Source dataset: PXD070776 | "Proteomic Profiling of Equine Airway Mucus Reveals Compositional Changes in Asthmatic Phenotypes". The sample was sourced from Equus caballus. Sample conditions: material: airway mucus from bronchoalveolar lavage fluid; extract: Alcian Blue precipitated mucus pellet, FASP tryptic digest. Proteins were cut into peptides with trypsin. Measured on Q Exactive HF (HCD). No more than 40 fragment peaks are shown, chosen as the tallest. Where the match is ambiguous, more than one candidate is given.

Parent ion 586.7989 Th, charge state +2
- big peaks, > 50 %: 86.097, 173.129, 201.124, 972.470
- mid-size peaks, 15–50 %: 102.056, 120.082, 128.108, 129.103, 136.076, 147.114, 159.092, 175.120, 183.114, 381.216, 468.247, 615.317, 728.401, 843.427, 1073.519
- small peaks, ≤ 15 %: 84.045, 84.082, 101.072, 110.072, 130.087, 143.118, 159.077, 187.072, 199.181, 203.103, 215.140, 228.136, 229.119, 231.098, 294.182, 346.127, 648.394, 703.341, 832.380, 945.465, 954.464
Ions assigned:
147.114: y1 +K
294.182: y2 +F
381.216: y3 +S
468.247: y4 +S
615.317: y5 +F
728.401: y6 +L
843.427: y7 +D
972.470: y8 +E
1073.519: y9 +T
201.124: b2 +VT
129.103: y1-H2O
130.087: y1-NH3
954.464: y8-H2O
183.114: b2-H2O
173.129: a2
203.103: int(TE-CO)
229.119: int(DL)
231.098: int(TE)
346.127: int(TED)
84.045: Imm-E-H2O
84.082: Imm-K-NH3
86.097: Imm-L/I
102.056: Imm-E
120.082: Imm-F
Sequences that fit:
  VTEDLFSSFK | 99%
Chemical formula: C54H81N11O18 | Error: +6.1 ppm | Backbone bonds with an ion: 9 of 9 | Order not shown by the fragments: none